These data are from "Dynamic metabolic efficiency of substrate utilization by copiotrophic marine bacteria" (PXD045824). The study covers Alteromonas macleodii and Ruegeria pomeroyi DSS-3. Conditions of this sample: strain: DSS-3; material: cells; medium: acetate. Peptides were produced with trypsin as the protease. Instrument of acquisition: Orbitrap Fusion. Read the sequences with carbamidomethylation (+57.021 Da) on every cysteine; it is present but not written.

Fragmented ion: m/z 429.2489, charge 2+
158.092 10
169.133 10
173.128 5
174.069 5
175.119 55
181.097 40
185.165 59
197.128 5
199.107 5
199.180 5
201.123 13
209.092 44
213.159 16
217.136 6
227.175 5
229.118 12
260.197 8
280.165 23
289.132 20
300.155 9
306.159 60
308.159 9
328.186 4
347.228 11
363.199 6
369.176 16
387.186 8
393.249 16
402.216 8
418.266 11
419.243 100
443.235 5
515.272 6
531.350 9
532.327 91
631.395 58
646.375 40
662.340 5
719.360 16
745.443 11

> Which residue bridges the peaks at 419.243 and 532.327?
With a residue mass of 113.084, leucine or isoleucine (L/I) matches the gap of 113.084.

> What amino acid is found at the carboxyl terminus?
R, that is, arginine.

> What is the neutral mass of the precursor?
Computed: 856.483 Da. Method: (m/z − 1.00728) × 2.

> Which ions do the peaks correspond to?
175.119 -> y1 +R, 306.159 -> y2 +M, 419.243 -> y3 +L, 532.327 -> y4 +L, 631.395 -> y5 +V, 158.092 -> y1-NH3, 289.132 -> y2-NH3, 402.216 -> y3-NH3, 209.092 -> b2-H2O, 308.159 -> b3-H2O, 199.107 -> a2, 169.133 -> int PV-CO, 197.128 -> int PV, 199.180 -> int LL-CO, 227.175 -> int LL

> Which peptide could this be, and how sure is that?
EPVLLMR, probability 0.99
Apparently also in the isolation window: LVDIASIK/2 at m/z 429.77, with 213.159 -> b2, 260.197 -> y2, 328.186 -> b3, 347.228 -> y3, 418.266 -> y4, 531.350 -> y5, 646.375 -> y6, 745.443 -> y7